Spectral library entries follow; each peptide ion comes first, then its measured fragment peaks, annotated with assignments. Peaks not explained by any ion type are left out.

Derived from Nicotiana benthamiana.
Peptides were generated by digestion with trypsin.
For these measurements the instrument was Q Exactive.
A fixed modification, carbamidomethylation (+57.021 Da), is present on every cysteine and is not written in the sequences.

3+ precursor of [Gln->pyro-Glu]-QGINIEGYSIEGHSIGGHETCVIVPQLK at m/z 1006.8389
	1637.8656 (4%) "y15"
	1437.7466 (9%) "y13"
	1312.1709 (4%) "y24^2+"
	1267.6090 (5%) "b24^2+"
	1255.6320 (24%) "y23^2+"
	1246.6217 (9%) "y23-H2O^2+"
	1218.5701 (8%) "b23^2+ M+1"
	1218.0784 (5%) "b23^2+"
	1191.1012 (28%) "y22^2+"
	1186.6534 (5%) "y10"
	1182.5978 (4%) "y22-NH3^2+"
	1161.5267 (4%) "b22^2+"
	1081.0568 (19%) "y20^2+"
	1057.6122 (7%) "y9"
	1037.5444 (7%) "y19^2+"
	1001.1658 (5%) "parent-NH3^3+"
	981.4962 (13%) "y18^2+ M+1"
	981.0006 (8%) "y18^2+"
	956.5703 (4%) "y8"
	916.4777 (12%) "y17^2+"
	887.9660 (4%) "y16^2+"
	819.4404 (5%) "y15^2+"
	719.8818 (3%) "y13^2+ M+1"
	719.3781 (3%) "y13^2+"
	697.4596 (7%) "y6"
	695.3359 (10%) "b7"
	678.3087 (5%) "b7-NH3"
	638.3130 (10%) "b6"
	621.2883 (7%) "b6-NH3"
	584.3759 (15%) "y5"
	509.2713 (66%) "b5"
	485.3076 (100%) "y4"
	481.2761 (18%) "a5"
	396.1872 (62%) "b4"
	368.1920 (13%) "a4"
	339.2024 (9%) "internal PQL"
	300.1548 (3%) "internal IEG"
	282.1445 (12%) "b3"
	260.1964 (9%) "y2"
	254.1492 (12%) "a3"
	228.1338 (11%) "internal IN"
	226.1181 (13%) "internal PQ"
How sure: 99%